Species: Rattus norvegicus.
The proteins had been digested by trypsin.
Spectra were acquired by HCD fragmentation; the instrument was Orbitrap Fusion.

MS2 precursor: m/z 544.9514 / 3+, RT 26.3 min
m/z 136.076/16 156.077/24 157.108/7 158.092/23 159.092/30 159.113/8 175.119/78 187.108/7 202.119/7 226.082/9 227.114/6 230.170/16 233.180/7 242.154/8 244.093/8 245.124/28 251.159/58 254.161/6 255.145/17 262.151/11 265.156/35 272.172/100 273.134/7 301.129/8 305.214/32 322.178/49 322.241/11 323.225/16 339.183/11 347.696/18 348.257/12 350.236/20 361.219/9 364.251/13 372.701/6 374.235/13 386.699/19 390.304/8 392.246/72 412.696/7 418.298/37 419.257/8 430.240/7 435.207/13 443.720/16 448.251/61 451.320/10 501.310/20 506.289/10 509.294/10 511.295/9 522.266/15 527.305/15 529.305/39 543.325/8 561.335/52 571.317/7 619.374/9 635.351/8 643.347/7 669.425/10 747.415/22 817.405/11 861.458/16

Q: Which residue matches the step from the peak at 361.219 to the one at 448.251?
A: Between the peaks lies a gap of 87.032, matching serine (S), for which the residue mass is 87.032.

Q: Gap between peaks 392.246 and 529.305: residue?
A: Observed difference: 137.059. Matching residue: histidine (H). Residue mass: 137.059.

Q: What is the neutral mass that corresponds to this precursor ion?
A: Applying (m/z − 1.00728) × 3 yields 1631.832 Da.

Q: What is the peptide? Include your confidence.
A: [TMTpro]-SHNENWLSVSR
Probability correct: 0.99
Competing matches: none found

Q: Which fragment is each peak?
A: [(157.108, "y_1-H2O"), (158.092, "y_1-NH3"), (159.092, "Imm-W"), (159.113, "int SV-CO"), (175.119, "y_1"), (187.108, "int SV"), (226.082, "int NE-H2O"), (244.093, "int NE"), (245.124, "y_2-NH3"), (262.151, "y_2"), (265.156, "b_2^2"), (273.134, "int NW-CO"), (301.129, "int NW"), (305.214, "tag ion"), (322.178, "b_3^2"), (361.219, "y_3"), (364.251, "a_1"), (386.699, "b_4^2"), (392.246, "b_1"), (430.240, "y_4-H2O"), (435.207, "b_5-NH3^2"), (443.720, "b_5^2"), (448.251, "y_4"), (501.310, "a_2"), (511.295, "b_2-H2O"), (529.305, "b_2"), (543.325, "y_5-H2O"), (561.335, "y_5"), (643.347, "b_3"), (747.415, "y_6"), (861.458, "y_7")]

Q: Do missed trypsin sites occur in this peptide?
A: No missed sites.

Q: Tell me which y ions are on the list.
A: y1, y2, y3, y4, y5, y6 and y7.